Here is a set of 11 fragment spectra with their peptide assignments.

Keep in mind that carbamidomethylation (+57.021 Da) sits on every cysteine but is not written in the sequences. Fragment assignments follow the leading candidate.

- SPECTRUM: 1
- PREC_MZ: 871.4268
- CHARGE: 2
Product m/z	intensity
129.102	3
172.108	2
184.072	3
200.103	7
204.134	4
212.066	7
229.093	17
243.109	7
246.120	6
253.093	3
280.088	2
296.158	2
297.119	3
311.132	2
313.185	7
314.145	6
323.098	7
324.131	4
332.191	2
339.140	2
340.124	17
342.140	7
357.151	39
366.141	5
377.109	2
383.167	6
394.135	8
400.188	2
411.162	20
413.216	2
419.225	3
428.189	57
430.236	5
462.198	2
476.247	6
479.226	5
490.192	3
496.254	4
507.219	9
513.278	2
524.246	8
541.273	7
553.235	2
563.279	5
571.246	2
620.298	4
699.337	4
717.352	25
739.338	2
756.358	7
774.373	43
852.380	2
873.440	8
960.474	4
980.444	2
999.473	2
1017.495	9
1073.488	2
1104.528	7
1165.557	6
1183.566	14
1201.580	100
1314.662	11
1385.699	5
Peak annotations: y2 at 204.134, y3 at 332.191, y4 at 419.225, y5 at 476.247, y6 at 563.279, y7 at 620.298, y8 at 717.352, y9 at 774.373, y10 at 873.440, y11 at 960.474, y12 at 1017.495, y13 at 1104.528, y14 at 1201.580, y15 at 1314.662, y16 at 1385.699, b2 at 229.093, b3 at 357.151, b4 at 428.189, b5 at 541.273, y1-H2O at 129.102, y8-H2O at 699.337, y9-H2O at 756.358, y14-H2O at 1183.566, b2-NH3 at 212.066, b3-H2O at 339.140, b3-NH3 at 340.124, b4-NH3 at 411.162, b5-NH3 at 524.246, b9-NH3 at 852.380, a5 at 513.278, int(QA-CO) at 172.108, int(QA) at 200.103, int(NQ) at 243.109, int(QAL) at 313.185, int(NQA) at 314.145
Likeliest peptide: NNQALPSGSVGPGSGSQGK 0.99
Share of listed intensity explained: 81%
Backbone bonds with an ion: 16 of 18

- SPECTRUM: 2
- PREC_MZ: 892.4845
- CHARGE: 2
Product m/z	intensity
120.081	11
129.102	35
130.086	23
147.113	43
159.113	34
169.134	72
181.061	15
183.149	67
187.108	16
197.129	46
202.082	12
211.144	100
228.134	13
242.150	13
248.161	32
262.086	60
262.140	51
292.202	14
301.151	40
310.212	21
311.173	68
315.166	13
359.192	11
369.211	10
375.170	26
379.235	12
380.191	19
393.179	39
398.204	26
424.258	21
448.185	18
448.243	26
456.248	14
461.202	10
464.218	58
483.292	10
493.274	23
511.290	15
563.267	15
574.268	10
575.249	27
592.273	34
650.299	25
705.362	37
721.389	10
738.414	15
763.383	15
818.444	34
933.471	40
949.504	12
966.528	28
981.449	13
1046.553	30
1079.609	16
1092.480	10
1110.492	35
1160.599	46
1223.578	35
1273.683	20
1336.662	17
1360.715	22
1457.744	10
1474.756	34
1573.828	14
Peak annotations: y1 at 147.113, y2 at 262.140, y3 at 393.179, y4 at 464.218, y5 at 592.273, y6 at 705.362, y7 at 818.444, y8 at 933.471, y9 at 1046.553, y10 at 1160.599, y11 at 1273.683, y12 at 1360.715, y13 at 1474.756, y14 at 1573.828, b2 at 211.144, b3 at 310.212, b4 at 424.258, b5 at 511.290, b7 at 738.414, b9 at 966.528, b10 at 1079.609, y1-H2O at 129.102, y1-NH3 at 130.086, y3-H2O at 375.170, y5-H2O at 574.268, y5-NH3 at 575.249, y13-NH3 at 1457.744, b3-H2O at 292.202, b5-H2O at 493.274, b7-NH3 at 721.389, b9-NH3 at 949.504, a2 at 183.149, a5 at 483.292, int(PV-CO) at 169.134, int(PV) at 197.129, int(NS) at 202.082, int(LN) at 228.134, int(LQ) at 242.150, int(VNS) at 301.151, int(PVN) at 311.173, int(NSL) at 315.166, int(PVNS) at 398.204, int(LNLD) at 456.248
Likeliest peptide: LPVNSLNLDLLQAMDK 0.99
Share of listed intensity explained: 75%
Backbone bonds with an ion: 14 of 15

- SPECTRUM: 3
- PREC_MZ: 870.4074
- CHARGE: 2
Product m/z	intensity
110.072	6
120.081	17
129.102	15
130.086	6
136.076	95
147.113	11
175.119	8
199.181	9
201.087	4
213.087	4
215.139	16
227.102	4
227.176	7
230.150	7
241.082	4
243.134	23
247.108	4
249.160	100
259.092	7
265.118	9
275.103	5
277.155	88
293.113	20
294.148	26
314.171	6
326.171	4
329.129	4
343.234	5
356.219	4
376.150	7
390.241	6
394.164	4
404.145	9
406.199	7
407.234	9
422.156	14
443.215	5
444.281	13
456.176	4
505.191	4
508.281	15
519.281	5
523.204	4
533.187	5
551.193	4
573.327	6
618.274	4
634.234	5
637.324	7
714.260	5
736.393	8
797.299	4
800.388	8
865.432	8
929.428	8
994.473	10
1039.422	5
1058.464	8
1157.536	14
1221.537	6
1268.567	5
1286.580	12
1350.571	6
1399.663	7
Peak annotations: y1 at 147.113, y2 at 294.148, y3 at 407.234, y4 at 508.281, y5 at 637.324, y6 at 800.388, y7 at 929.428, y8 at 1058.464, y9 at 1221.537, y10 at 1350.571, b2 at 277.155, b3 at 390.241, b4 at 519.281, y1-H2O at 129.102, y1-NH3 at 130.086, y2-CH4SO at 230.150, y3-CH4SO at 343.234, y4-CH4SO at 444.281, y5-CH4SO at 573.327, y6-CH4SO at 736.393, y7-CH4SO at 865.432, y8-CH4SO at 994.473, y9-CH4SO at 1157.536, y10-CH4SO at 1286.580, y11-CH4SO at 1399.663, a2 at 249.160, int(LI-CO) at 199.181, int(TI) at 215.139, int(LI) at 227.176, int(EE-H2O) at 241.082, int(IE) at 243.134, int(EE) at 259.092, int(EY-CO) at 265.118, int(EY-H2O) at 275.103, int(EY) at 293.113, int(LIE) at 356.219, int(YET-H2O) at 376.150, int(YET) at 394.164, int(EYE-H2O) at 404.145, int(IEY) at 406.199, int(EYE) at 422.156, int(EYET) at 523.204, imm Y at 136.076
Likeliest peptide: YLIEYEEYETIM(ox)K 0.99
Share of listed intensity explained: 86%
Backbone bonds with an ion: 11 of 12

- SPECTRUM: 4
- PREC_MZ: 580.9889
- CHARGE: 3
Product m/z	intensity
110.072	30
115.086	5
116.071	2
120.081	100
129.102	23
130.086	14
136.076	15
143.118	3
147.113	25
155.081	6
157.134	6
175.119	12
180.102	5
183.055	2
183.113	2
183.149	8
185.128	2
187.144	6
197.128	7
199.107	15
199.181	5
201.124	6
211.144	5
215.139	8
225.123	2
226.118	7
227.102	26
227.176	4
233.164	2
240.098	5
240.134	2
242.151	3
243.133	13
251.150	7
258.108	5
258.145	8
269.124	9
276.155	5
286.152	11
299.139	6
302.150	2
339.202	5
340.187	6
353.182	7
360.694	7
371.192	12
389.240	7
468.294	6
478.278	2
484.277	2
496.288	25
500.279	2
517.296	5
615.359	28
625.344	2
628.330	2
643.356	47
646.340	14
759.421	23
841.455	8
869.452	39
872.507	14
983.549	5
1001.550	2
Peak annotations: y1 at 147.113, y2 at 276.155, y3 at 389.240, y4 at 517.296, y5 at 646.340, y6 at 759.421, y7 at 872.507, y8 at 1001.550, b2 at 286.152, b4 at 496.288, b5 at 643.356, b7 at 869.452, y1-H2O at 129.102, y1-NH3 at 130.086, y2-H2O at 258.145, y5-H2O at 628.330, y8-H2O at 983.549, b2-NH3 at 269.124, b4-H2O at 478.278, b4-NH3++ at 240.134, b5-H2O at 625.344, a4 at 468.294, a5 at 615.359, a7 at 841.455, int(PL-CO) at 183.149, int(PE-CO) at 199.107, int(IL-CO) at 199.181, int(PL) at 211.144, int(EI-CO) at 215.139, int(EI-H2O) at 225.123, int(PE) at 227.102, int(IL) at 227.176, int(EQ-H2O) at 240.098, int(QL) at 242.151, int(EI) at 243.133, int(EQ) at 258.108, int(PEI) at 340.187, int(LEQ-H2O) at 353.182, int(LEQ) at 371.192, int(ILEQ) at 484.277, imm F at 120.081
Likeliest peptide: ERPLFPEILEQLEK 0.99
Share of listed intensity explained: 79%
Backbone bonds with an ion: 11 of 13

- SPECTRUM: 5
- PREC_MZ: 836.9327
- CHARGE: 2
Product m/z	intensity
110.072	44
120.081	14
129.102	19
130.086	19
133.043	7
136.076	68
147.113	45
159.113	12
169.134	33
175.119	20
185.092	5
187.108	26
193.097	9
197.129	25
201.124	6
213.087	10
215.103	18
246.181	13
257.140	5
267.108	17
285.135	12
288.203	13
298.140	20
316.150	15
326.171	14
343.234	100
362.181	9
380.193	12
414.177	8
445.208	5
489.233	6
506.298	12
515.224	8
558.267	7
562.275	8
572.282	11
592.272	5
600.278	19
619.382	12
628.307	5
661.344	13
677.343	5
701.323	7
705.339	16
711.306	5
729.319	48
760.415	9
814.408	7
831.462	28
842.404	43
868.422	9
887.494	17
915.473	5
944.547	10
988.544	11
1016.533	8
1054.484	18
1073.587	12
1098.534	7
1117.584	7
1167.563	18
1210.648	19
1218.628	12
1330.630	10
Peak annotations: y1 at 147.113, y2 at 246.181, y3 at 343.234, y4 at 506.298, y5 at 619.382, y7 at 831.462, y8 at 944.547, y9 at 1073.587, y10 at 1210.648, b2 at 215.103, b3 at 316.150, b5 at 600.278, b6 at 729.319, b7 at 842.404, b9 at 1054.484, b10 at 1167.563, b11 at 1330.630, y1-H2O at 129.102, y1-NH3 at 130.086, b3-H2O at 298.140, b4-H2O at 445.208, b6-H2O at 711.306, b12-H2O++ at 705.339, a2 at 187.108, a5 at 572.282, a6 at 701.323, a7 at 814.408, int(PV-CO) at 169.134, int(PD-CO) at 185.092, int(PV) at 197.129, int(VT) at 201.124, int(PD) at 213.087, int(FH-CO) at 257.140, int(HE) at 267.108, int(FH) at 285.135, int(IPD) at 326.171, int(HEI-H2O) at 362.181, int(HEI) at 380.193, int(FHE) at 414.177, int(PDLY) at 489.233, int(TFHE) at 515.224, imm H at 110.072, imm F at 120.081, imm Y at 136.076
Likeliest peptide: DVTFHEIPDLYPVK 0.99
Share of listed intensity explained: 82%
Backbone bonds with an ion: 11 of 13
From protein: SFRICE_035311 (SFRICE_035311, A0A2H1WQL2)

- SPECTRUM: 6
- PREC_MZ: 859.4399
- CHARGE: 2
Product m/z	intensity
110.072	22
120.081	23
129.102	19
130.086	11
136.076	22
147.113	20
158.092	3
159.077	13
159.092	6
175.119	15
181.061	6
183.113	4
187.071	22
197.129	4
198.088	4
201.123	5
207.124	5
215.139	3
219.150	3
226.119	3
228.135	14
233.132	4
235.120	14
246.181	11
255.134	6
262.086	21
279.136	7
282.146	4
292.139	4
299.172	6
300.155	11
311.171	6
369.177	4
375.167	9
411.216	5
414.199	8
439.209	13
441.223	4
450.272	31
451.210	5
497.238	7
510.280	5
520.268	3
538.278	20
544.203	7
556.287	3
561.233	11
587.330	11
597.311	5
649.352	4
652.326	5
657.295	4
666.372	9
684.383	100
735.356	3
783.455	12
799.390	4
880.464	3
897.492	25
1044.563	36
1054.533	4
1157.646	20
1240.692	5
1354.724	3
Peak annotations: y1 at 147.113, y2 at 246.181, y4 at 450.272, y5 at 587.330, y6 at 684.383, y7 at 783.455, y8 at 897.492, y9 at 1044.563, y10 at 1157.646, b2 at 187.071, b3 at 300.155, b4 at 414.199, b5 at 561.233, y1-H2O at 129.102, y1-NH3 at 130.086, y8-NH3 at 880.464, y12-CH4SO at 1354.724, b3-H2O at 282.146, b5-CH4SO at 497.238, b5-NH3 at 544.203, b6-NH3 at 657.295, a2 at 159.077, int(VP) at 197.129, int(PH-CO) at 207.124, int(LN) at 228.135, int(PH) at 235.120, int(NM(ox)) at 262.086, int(PHG) at 292.139, int(ALN) at 299.172, int(NVP) at 311.171, int(LNM(ox)) at 375.167, int(PHGF) at 439.209, int(HGFV) at 441.223, int(PHGFV) at 538.278, imm H at 110.072, imm F at 120.081
Likeliest peptide: DALNM(ox)LFNVPHGFVK 0.99
Share of listed intensity explained: 78%
Backbone bonds with an ion: 12 of 14

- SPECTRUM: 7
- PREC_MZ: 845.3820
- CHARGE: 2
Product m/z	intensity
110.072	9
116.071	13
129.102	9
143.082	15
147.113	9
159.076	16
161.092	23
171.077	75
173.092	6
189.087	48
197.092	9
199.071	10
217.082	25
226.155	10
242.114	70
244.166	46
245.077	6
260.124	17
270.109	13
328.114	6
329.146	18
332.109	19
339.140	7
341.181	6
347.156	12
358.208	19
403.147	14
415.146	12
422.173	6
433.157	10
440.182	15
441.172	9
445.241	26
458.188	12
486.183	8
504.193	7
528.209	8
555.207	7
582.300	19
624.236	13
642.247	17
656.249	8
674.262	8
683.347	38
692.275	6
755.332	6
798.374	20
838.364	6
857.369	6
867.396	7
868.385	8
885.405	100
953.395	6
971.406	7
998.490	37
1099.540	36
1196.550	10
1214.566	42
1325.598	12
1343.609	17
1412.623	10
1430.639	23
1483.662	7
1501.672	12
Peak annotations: y1 at 147.113, y2 at 244.166, y3 at 358.208, y4 at 445.241, y5 at 582.300, y6 at 683.347, y7 at 798.374, y8 at 885.405, y9 at 998.490, y10 at 1099.540, y11 at 1214.566, y12 at 1343.609, y13 at 1430.639, y14 at 1501.672, b2 at 189.087, b3 at 260.124, b4 at 347.156, b7 at 692.275, y1-H2O at 129.102, y2-H2O at 226.155, y3-NH3 at 341.181, y8-H2O at 867.396, y8-NH3 at 868.385, y11-H2O at 1196.550, y12-H2O at 1325.598, y13-H2O at 1412.623, y14-H2O at 1483.662, b2-H2O at 171.077, b3-H2O at 242.114, b4-H2O at 329.146, b5-H2O at 458.188, b7-H2O at 674.262, a2 at 161.092, int(AS) at 159.076, int(TA) at 173.092, int(SE-H2O) at 199.071, int(SE) at 217.082, int(ED) at 245.077, int(SED) at 332.109, int(HSN) at 339.140, int(ASED) at 403.147, int(SEDT) at 433.157, int(SDTH) at 441.172, imm H at 110.072
Likeliest peptide: STASEDTISDTHSNPK 0.99
Share of listed intensity explained: 83%
Backbone bonds with an ion: 14 of 15
From protein: Uncharacterized protein LOC118269049 isoform X1 (LOC118269049, A0A9R0EKA5)

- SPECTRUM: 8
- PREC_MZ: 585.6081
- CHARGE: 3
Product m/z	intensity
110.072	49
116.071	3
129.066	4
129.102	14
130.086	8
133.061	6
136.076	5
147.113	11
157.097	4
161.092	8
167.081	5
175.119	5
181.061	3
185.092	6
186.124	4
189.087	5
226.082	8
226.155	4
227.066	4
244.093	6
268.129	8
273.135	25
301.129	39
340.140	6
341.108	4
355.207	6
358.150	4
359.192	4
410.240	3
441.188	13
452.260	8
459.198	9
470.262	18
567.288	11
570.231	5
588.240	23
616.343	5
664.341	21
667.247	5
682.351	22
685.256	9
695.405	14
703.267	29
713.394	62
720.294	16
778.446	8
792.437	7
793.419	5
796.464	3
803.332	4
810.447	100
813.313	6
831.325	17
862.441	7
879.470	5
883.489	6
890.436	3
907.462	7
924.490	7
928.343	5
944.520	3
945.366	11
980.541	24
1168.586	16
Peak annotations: y1 at 147.113, y3 at 359.192, y5 at 616.343, y6 at 713.394, y7 at 810.447, y8 at 924.490, b2 at 301.129, b3 at 358.150, b4 at 459.198, b5 at 588.240, b6 at 703.267, b7 at 831.325, b8 at 945.366, y1-H2O at 129.102, y1-NH3 at 130.086, y7-H2O at 792.437, y7-NH3 at 793.419, y8-NH3 at 907.462, b3-H2O at 340.140, b4-H2O at 441.188, b6-H2O at 685.256, b7-H2O at 813.313, b8-NH3 at 928.343, a2 at 273.135, a7 at 803.332, int(DQ) at 244.093, int(PTR) at 355.207, int(PPTR) at 452.260, int(PTRPD) at 567.288, int(PPTRPD) at 664.341, imm H at 110.072, imm Y at 136.076
Likeliest peptide: HYGTEDQNPPTRPDK 0.99
Share of listed intensity explained: 69%
Backbone bonds with an ion: 11 of 14

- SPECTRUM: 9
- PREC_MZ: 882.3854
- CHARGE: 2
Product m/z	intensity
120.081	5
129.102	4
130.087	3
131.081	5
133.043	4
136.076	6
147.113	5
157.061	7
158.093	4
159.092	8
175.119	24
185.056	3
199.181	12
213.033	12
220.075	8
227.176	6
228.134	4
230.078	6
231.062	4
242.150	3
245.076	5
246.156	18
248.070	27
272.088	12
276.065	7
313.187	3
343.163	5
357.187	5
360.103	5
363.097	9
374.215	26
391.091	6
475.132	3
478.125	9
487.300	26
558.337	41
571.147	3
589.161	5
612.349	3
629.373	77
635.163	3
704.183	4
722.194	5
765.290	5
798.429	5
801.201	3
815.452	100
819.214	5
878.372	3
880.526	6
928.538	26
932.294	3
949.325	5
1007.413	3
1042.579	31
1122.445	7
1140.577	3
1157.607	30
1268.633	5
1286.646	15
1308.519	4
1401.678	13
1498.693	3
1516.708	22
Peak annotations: y1 at 175.119, y2 at 246.156, y3 at 374.215, y4 at 487.300, y5 at 558.337, y6 at 629.373, y7 at 815.452, y8 at 928.538, y9 at 1042.579, y10 at 1157.607, y11 at 1286.646, y12 at 1401.678, y13 at 1516.708, b2 at 248.070, b3 at 363.097, b4 at 478.125, b6 at 722.194, b8 at 949.325, y1-NH3 at 158.093, y3-NH3 at 357.187, y6-NH3 at 612.349, y7-NH3 at 798.429, y10-NH3 at 1140.577, y11-H2O at 1268.633, y13-H2O at 1498.693, b5-H2O at 589.161, b6-H2O at 704.183, b7-NH3 at 819.214, b8-NH3 at 932.294, a2 at 220.075, int(NL) at 228.134, int(DN) at 230.078, int(DD) at 231.062, int(LQ) at 242.150, int(DE) at 245.076, int(CD) at 276.065, int(ALQ) at 313.187, int(DNL) at 343.163, int(DDE) at 360.103, int(CDD) at 391.091, int(DDED) at 475.132, imm C(cam) at 133.043, imm W at 159.092
Likeliest peptide: SCDDEDNLWAALQAR 0.99
Share of listed intensity explained: 84%
Backbone bonds with an ion: 13 of 14

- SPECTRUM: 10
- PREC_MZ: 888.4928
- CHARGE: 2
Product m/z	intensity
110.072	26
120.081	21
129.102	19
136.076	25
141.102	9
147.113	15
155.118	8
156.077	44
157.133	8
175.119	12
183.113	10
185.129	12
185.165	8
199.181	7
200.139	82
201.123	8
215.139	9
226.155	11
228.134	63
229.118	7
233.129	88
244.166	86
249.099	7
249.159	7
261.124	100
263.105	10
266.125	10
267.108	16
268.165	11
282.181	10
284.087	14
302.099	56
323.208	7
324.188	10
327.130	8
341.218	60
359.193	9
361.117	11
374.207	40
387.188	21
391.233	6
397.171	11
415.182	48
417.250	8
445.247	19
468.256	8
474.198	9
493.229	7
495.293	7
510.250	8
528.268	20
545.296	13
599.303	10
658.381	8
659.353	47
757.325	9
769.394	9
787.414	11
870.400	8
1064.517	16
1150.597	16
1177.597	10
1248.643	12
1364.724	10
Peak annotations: y1 at 147.113, y2 at 244.166, y3 at 359.193, y5 at 545.296, y6 at 658.381, y7 at 787.414, y10 at 1150.597, y12 at 1364.724, b2 at 228.134, b3 at 341.218, y1-H2O at 129.102, y2-H2O at 226.155, y5-NH3 at 528.268, b3-H2O at 323.208, b3-NH3 at 324.188, b5-H2O at 495.293, a2 at 200.139, int(TYVE) at 493.229, imm Y at 136.076
Likeliest peptide: NLLATLTYVELSVDPK 0.99
Share of listed intensity explained: 36%
Backbone bonds with an ion: 10 of 15

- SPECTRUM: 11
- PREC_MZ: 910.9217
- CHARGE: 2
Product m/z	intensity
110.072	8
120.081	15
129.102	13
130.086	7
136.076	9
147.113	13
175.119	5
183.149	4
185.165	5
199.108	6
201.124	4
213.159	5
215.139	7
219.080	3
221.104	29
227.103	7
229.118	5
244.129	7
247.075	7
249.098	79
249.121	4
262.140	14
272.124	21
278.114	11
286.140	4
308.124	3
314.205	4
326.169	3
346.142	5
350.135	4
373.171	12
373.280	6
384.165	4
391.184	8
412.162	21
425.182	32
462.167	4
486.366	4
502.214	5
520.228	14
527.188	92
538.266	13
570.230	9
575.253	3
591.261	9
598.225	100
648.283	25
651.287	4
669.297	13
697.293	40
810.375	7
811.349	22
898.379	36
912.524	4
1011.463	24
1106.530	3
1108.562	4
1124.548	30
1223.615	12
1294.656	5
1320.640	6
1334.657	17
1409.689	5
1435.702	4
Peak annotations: y1 at 147.113, y2 at 262.140, y3 at 391.184, y4 at 520.228, y5 at 591.261, y6 at 648.283, y7 at 811.349, y8 at 898.379, y9 at 1011.463, y10 at 1124.548, y11 at 1223.615, y12 at 1294.656, y13 at 1409.689, b2 at 249.098, b3 at 412.162, b4 at 527.188, b5 at 598.225, b6 at 697.293, b7 at 810.375, y1-H2O at 129.102, y1-NH3 at 130.086, y2-H2O at 244.129, y3-H2O at 373.171, y4-H2O at 502.214, y10-H2O at 1106.530, a2 at 221.104, a3 at 384.165, a5 at 570.230, a6 at 669.297, int(VL-CO) at 185.165, int(LS) at 201.124, int(VL) at 213.159, int(DAV) at 286.140, int(SYG) at 308.124, int(LLS) at 314.205, int(YDA) at 350.135, imm H at 110.072, imm Y at 136.076
Likeliest peptide: (pyro)-QHYDAVLLSYGAEEDK 0.99
Share of listed intensity explained: 77%
Backbone bonds with an ion: 14 of 15

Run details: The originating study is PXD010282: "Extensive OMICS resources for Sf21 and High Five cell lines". Species in the dataset: Spodoptera frugiperda and Trichoplusia ni. The digestion used trypsin. Fragments with a clear isotope pattern were recalculated as singly charged ions.